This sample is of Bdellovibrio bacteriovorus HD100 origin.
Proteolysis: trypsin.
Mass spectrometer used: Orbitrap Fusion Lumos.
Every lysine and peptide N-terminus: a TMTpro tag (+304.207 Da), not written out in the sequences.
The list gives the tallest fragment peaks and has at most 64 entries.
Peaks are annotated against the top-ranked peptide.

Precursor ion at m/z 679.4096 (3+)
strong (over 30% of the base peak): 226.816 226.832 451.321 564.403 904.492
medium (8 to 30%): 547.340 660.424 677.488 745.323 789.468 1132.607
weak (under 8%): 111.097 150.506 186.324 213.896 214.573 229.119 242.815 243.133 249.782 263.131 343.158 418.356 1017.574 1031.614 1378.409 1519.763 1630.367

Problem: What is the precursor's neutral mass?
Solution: 2035.207 Da, calculated as (m/z − 1.00728) × 3.

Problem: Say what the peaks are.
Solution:
- 451.321: y1
- 564.403: y2
- 677.488: y3
- 547.340: b2
- 660.424: b3
- 789.468: b4
- 904.492: b5
- 1017.574: b6
- 1132.607: b7
- 229.119: internal-DL
- 243.133: internal-LE
- 343.158: internal-LDN

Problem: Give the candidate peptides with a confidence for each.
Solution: {"EILEDLDNLILK": "very high, 99%"}

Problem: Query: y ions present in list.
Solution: y1, y2 and y3.